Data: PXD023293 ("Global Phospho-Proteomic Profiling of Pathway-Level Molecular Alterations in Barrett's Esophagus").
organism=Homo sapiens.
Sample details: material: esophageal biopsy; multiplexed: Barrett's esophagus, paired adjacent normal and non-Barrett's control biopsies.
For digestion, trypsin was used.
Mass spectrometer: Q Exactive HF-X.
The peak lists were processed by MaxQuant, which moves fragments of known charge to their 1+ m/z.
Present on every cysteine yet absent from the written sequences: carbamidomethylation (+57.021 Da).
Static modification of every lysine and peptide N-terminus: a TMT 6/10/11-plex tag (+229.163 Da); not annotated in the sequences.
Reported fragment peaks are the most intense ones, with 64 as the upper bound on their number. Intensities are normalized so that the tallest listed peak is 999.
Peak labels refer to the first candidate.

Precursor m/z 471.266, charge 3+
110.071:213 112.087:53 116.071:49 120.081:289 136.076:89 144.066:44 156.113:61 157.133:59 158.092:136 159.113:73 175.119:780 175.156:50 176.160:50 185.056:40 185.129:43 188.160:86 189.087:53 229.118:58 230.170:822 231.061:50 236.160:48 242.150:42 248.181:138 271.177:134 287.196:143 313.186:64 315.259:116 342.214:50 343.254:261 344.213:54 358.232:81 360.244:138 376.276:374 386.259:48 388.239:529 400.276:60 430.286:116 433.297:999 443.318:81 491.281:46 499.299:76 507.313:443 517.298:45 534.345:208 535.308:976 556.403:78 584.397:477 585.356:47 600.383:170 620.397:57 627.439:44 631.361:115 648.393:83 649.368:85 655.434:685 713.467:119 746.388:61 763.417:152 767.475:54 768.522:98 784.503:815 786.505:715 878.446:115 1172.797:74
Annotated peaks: y2 = 433.297, b3 = 535.308, intact tag = 230.170, b2 = 388.239, a3 = 507.313, y1 = 376.276, Imm-F = 120.081, y3 = 534.345, b5 = 763.417, a2 = 360.244, y4-H2O = 631.361, b6 = 878.446, y4 = 649.368, b4 = 648.393, y5-H2O = 746.388, a4 = 620.397, b3-H2O = 517.298
Sequence: GTFLDDTGK [99%]
Modifications: only the fixed ones; Formula: C57[13C]8H104N12[15N]2O20; Monoisotopic mass: 1410.7760 Da; Bonds covered: 7 of 8; Source protein: Mucin-5AC (MUC5AC, P98088); Organism: Homo sapiens; Measured neutral mass: 1410.776 Da